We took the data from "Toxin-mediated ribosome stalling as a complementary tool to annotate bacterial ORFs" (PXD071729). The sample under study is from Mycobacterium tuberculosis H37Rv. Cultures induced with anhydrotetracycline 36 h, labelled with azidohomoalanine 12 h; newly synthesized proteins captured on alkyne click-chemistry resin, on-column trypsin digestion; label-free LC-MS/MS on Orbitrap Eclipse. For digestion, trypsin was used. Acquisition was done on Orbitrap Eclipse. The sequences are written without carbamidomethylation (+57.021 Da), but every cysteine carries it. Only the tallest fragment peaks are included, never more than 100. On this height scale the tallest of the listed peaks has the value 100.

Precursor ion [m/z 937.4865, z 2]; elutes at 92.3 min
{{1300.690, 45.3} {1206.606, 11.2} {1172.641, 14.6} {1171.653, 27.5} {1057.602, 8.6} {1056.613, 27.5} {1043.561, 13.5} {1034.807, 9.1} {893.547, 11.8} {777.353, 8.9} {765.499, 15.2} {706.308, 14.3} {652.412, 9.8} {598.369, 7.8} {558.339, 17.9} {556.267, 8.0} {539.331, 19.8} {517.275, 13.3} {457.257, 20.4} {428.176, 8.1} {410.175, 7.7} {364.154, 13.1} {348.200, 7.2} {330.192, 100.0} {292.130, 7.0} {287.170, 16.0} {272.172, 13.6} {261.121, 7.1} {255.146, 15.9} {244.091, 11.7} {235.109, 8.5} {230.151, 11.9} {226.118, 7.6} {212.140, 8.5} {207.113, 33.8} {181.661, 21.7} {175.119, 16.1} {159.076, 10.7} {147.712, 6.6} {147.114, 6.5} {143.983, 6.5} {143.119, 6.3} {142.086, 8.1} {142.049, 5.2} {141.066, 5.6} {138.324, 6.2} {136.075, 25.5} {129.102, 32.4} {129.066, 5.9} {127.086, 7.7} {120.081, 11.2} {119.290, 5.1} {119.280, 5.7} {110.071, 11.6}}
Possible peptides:
* GEGTTKEDYQILGPLPR	99%
PTMs: none | Formula: C82H132N22O28 | Bond coverage: 10 of 16 | Species: Mycobacterium tuberculosis | Observed mass: 1872.958 Da | Residues the ladder does not order: G1-G3, T4-K6, G13-L15
Annotated peaks: y_11 1300.690, y_10 1171.653, y_9 1056.613, imm Y 136.075, y_5 539.331, y_1 175.119, y_2-NH3 255.146, y_7 765.499, y_2 272.172, y_8 893.547, b_3 244.091, a_2 159.076, y_6 652.412, b_5-H2O 428.176, b_6-H2O 556.267